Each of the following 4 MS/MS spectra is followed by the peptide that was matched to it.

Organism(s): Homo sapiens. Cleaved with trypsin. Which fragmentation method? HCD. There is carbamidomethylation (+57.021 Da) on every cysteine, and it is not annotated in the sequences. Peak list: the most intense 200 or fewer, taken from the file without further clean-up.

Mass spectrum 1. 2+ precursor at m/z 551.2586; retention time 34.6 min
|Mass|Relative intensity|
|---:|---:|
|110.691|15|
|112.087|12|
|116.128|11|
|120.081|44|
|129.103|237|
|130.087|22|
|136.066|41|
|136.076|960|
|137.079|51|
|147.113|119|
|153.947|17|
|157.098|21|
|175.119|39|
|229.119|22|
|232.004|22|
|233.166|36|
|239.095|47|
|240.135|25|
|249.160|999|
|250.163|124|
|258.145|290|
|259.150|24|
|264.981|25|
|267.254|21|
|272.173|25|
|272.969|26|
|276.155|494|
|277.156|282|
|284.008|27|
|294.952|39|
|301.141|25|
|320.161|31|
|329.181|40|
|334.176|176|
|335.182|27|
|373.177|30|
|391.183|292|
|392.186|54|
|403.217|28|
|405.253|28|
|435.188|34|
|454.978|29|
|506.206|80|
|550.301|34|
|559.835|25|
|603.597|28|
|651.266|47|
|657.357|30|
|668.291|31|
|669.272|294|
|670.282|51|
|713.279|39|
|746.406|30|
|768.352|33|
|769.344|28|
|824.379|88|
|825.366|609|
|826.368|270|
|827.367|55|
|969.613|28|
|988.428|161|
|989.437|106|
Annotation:
- 147.11: y1
- 276.16: y2
- 391.18: y3
- 506.21: y4
- 669.27: y5
- 768.35: y6
- 825.37: y7
- 988.43: y8
- 334.18: b3
- 129.10: y1-H2O
- 130.09: y1-NH3
- 258.15: y2-H2O
- 373.18: y3-H2O
- 651.27: y5-H2O
- 249.16: a2
- 157.10: int(GV)
- 320.16: int(YGV)
- 435.19: int(GVYD)
- 136.08: imm Y
- 137.08: imm Y iso1
- 250.16: a2 iso1
- 259.15: y2-H2O iso1
- 335.18: b3 iso1
- 392.19: y3 iso1
- 826.37: y7 iso1
- 827.37: y7 iso2
- 989.44: y8 iso1
Putative peptide: LYGVYDN(+0.98)EK (prob. 0.99)
Modifications: deamidation on N7
Theoretical neutral mass: 1100.5026 Da
Precursor neutral mass: 1100.503 Da
Order not shown by the fragments: none

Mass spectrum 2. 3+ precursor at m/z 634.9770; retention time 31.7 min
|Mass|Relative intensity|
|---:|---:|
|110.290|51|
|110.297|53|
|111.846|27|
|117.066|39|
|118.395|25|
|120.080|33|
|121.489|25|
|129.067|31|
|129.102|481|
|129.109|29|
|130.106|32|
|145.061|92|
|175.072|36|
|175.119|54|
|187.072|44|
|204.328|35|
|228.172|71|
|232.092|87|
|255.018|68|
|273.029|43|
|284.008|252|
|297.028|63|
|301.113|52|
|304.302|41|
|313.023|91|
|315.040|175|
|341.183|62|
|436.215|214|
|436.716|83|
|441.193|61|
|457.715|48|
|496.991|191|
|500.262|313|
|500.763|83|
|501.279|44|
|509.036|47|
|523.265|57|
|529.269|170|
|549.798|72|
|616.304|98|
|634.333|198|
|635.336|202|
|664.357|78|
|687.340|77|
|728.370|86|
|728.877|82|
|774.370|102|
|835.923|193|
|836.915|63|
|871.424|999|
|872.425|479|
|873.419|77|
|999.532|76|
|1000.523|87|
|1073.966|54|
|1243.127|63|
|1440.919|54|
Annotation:
- 175.12: y1
- 529.27: y4
- 616.30: y5
- 687.34: y6
- 774.37: y7
- 871.42: y8
- 436.22: y8++
- 999.53: y9
- 500.26: y9++
- 549.80: y10++
- 728.37: y13++
- 835.92: y15++
- 145.06: b2
- 232.09: b3
- 301.11: b4-H2O
- 117.07: a2
- 175.07: int(SS)
- 228.17: int(VK)
- 436.72: y8++ iso1
- 500.76: y9++ iso1
- 728.88: y13++ iso1
- 872.43: y8 iso1
Putative peptide: SGSSQELDVKPSASPQER with an M+1 precursor (prob. 0.90)
Modifications: none
Theoretical neutral mass: 1900.9126 Da
Precursor neutral mass: 1901.909 Da (M+1 peak)
Order not shown by the fragments: S1-G2, S4-Q5, E6-D8, P15-E17

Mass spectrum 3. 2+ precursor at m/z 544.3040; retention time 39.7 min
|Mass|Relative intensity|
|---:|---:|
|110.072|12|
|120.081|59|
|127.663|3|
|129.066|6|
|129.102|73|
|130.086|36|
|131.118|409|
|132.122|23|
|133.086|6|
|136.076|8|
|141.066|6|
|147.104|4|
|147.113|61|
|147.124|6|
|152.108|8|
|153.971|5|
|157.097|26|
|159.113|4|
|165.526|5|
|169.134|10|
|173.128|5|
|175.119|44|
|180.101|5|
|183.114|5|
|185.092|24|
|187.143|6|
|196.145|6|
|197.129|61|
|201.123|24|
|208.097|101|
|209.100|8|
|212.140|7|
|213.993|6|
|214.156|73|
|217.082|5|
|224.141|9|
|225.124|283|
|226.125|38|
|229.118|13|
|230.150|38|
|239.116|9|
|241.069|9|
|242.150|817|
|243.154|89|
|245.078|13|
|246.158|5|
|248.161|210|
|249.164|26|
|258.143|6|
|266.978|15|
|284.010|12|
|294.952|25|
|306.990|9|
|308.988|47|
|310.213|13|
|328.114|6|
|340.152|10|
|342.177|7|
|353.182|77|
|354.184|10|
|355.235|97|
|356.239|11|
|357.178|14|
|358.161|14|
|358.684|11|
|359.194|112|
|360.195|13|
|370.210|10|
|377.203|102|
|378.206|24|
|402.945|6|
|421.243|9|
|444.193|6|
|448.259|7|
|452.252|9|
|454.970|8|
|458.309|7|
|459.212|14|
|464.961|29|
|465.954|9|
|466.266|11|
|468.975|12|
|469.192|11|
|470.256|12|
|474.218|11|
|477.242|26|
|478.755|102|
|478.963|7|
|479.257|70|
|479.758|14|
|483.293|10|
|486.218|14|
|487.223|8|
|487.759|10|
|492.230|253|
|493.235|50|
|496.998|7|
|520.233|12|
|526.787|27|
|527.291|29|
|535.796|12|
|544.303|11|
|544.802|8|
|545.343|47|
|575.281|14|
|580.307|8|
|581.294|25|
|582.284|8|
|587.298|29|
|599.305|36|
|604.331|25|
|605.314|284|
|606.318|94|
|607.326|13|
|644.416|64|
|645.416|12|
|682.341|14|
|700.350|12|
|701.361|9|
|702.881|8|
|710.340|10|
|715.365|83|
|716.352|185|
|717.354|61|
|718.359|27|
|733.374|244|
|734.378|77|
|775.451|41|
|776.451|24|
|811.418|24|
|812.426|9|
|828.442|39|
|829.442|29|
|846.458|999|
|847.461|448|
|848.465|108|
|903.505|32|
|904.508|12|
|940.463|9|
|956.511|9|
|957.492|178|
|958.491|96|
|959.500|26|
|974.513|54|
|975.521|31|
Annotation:
- 147.11: y1
- 248.16: y2
- 377.20: y3
- 492.23: y4
- 605.31: y5
- 733.37: y6
- 846.46: y7
- 974.51: y8
- 487.76: y8++
- 242.15: b2
- 355.24: b3
- 483.29: b4
- 129.10: y1-H2O
- 130.09: y1-NH3
- 230.15: y2-H2O
- 359.19: y3-H2O
- 474.22: y4-H2O
- 715.37: y6-H2O
- 716.35: y6-NH3
- 828.44: y7-H2O
- 956.51: y8-H2O
- 957.49: y8-NH3
- 478.76: y8-H2O++
- 224.14: b2-H2O
- 225.12: b2-NH3
- 466.27: b4-NH3
- 214.16: a2
- 535.80: precursor-NH3++
- 544.30: precursor++
- 201.12: int(LN(+0.98)-CO)
- 217.08: int(N(+0.98)E-CO)
- 229.12: int(LN(+0.98))
- 245.08: int(N(+0.98)E)
- 340.15: int(LN(+0.98)E-H2O)
- 357.18: int(QLN(+0.98))
- 358.16: int(LN(+0.98)E)
- 370.21: int(QLQ)
- 459.21: int(LN(+0.98)ET)
- 486.22: int(QLN(+0.98)E)
- 226.13: b2-NH3 iso1
- 243.15: b2 iso1
- 249.16: y2 iso1
- 356.24: b3 iso1
- 360.20: y3-H2O iso1
- 378.21: y3 iso1
- 479.26: y8-H2O++ iso1
- 479.76: y8-H2O++ iso2
- 487.22: int(QLN(+0.98)E) iso1
- 493.24: y4 iso1
- 544.80: precursor++ iso1
- 606.32: y5 iso1
- 607.33: y5 iso2
- 717.35: y6-NH3 iso1
- 718.36: y6-NH3 iso2
- 734.38: y6 iso1
- 829.44: y7-H2O iso1
- 847.46: y7 iso1
- 848.47: y7 iso2
- 958.49: y8-NH3 iso1
- 959.50: y8-NH3 iso2
- 975.52: y8 iso1
Putative peptide: LQLQLN(+0.98)ETK (prob. 0.99)
Modifications: deamidation on N6
Theoretical neutral mass: 1086.5921 Da
Precursor neutral mass: 1086.593 Da
Order not shown by the fragments: none

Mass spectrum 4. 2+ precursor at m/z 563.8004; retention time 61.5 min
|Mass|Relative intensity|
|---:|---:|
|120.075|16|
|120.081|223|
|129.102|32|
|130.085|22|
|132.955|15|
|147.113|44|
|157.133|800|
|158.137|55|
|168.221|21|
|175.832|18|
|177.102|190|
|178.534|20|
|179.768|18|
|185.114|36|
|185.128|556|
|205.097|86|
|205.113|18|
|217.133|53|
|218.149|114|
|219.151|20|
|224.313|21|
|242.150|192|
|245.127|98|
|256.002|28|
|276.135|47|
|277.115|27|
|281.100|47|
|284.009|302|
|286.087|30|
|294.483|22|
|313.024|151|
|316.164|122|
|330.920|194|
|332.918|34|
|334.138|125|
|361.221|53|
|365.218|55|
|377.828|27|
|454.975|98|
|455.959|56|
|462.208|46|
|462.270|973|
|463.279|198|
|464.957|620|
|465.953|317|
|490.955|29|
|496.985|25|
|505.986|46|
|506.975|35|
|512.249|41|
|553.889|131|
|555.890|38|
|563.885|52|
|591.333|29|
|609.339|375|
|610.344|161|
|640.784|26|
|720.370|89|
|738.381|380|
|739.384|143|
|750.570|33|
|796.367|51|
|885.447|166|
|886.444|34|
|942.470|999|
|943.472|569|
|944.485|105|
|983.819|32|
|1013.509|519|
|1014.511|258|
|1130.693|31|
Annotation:
- 147.11: y1
- 218.15: y2
- 365.22: y3
- 462.27: y4
- 609.34: y5
- 738.38: y6
- 885.45: y7
- 942.47: y8
- 1013.51: y9
- 185.13: b2
- 242.15: b3
- 129.10: y1-H2O
- 130.09: y1-NH3
- 157.13: a2
- 177.10: int(GF-CO)
- 205.10: int(GF)
- 217.13: int(FP-CO)
- 245.13: int(FP)
- 276.14: int(AGF)
- 316.16: int(PFA)
- 334.14: int(GFQ(+0.98))
- 120.08: imm F
- 158.14: a2 iso1
- 219.15: y2 iso1
- 610.34: y5 iso1
- 739.38: y6 iso1
- 886.44: y7 iso1
- 943.47: y8 iso1
- 1014.51: y9 iso1
Putative peptide: LAGFQ(+0.98)FPFAK (prob. 0.99)
Modifications: deamidation on Q5
Theoretical neutral mass: 1125.5859 Da
Precursor neutral mass: 1125.586 Da
Order not shown by the fragments: none